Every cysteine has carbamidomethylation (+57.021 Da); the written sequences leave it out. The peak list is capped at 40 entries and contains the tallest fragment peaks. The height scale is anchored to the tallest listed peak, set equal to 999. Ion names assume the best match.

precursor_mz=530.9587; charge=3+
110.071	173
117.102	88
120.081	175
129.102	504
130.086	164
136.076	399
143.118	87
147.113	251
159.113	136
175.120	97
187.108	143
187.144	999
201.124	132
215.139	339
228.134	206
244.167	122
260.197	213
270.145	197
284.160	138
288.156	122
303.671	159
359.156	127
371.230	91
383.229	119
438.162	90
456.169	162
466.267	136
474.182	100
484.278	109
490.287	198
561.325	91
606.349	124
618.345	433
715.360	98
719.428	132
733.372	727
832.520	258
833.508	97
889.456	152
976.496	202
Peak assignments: y1 at 147.113, y2 at 260.197, y4 at 490.287, y5 at 561.325, y6 at 618.345, y7 at 733.372, y9 at 889.456, y10 at 976.496, b2 at 215.139, y1-H2O at 129.102, y1-NH3 at 130.086, y3-H2O at 371.230, y7-H2O at 715.360, b3-H2O at 284.160, b4-H2O at 383.229, b5-H2O at 484.278, a2 at 187.144, SV-CO internal at 159.113, SV internal at 187.108, IS internal at 201.124, SVT-H2O internal at 270.145, SVT internal at 288.156, SGVD internal at 359.156
Ranking:
- TISVTLSGVDGATEIK, 99%
Formula: C68H119N17O26
Bonds covered: 9 of 15
From protein: Phosphoglucomutase (IGS65_002860, A0AAX1K4R5)
Residues: 458-473
Observed mass: 1589.854 Da

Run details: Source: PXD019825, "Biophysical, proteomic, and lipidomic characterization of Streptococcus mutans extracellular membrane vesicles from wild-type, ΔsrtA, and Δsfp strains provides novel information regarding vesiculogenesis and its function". Sample from Streptococcus mutans serotype C. Sample details: material: cytoplasmic membrane; medium: Terleckyj defined medium; genotype: wild type. Protein cleavage by trypsin. Data were collected on Q Exactive HF.